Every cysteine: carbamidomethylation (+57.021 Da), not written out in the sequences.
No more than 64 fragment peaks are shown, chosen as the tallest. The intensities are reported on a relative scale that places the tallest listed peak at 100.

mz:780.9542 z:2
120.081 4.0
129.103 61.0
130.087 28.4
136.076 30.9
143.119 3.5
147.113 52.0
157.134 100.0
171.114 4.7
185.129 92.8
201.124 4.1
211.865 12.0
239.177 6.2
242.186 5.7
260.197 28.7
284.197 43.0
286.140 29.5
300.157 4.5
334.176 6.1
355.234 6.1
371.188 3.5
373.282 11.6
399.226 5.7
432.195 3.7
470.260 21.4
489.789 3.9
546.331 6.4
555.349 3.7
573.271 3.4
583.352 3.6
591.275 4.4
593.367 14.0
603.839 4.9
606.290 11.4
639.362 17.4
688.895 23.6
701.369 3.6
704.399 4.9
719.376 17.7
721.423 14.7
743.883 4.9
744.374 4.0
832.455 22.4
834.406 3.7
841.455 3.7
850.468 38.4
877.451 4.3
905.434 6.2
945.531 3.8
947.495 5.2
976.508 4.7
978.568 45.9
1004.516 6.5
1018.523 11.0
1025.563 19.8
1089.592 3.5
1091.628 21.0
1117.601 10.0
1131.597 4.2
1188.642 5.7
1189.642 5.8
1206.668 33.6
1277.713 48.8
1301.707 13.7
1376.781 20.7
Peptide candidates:
1. AIVADLKEQGYLIK [0.99]
Modifications: none; Precursor mass error: +1.0 ppm; Cleavages seen: 12 of 13; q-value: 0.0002; Residues whose order the peaks leave open: A1-I2
Ions assigned:
157.134,a2
185.129,b2
129.103,y1-H2O
147.113,y1
1277.713,y11
978.568,y8
284.197,b3
850.468,y7
1206.668,y10
136.076,immonium Y
286.140,int. VAD
260.197,y2
130.087,y1-NH3
688.895,y12++
832.455,y7-H2O
470.260,b5
1376.781,y12
1025.563,b10
639.362,y11++
721.423,y6
593.367,y5
1301.707,b12
373.282,y3
546.331,y9++
355.234,b4
334.176,int. GYL
1189.642,y10-NH3
242.186,y2-H2O
399.226,int. IVAD
1188.642,b11
603.839,y10++
704.399,y6-NH3
171.114,int. VA
300.157,int. ADL
489.789,y8++
555.349,a6
583.352,b6
143.119,int. VA-CO

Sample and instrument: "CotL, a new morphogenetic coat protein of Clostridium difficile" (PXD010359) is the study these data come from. The biological material was derived from Clostridioides difficile 630. The sample: strain: 630; material: spores; extract: total spore proteins, urea 8 M. Digest: trypsin. Acquired on Q Exactive HF with HCD.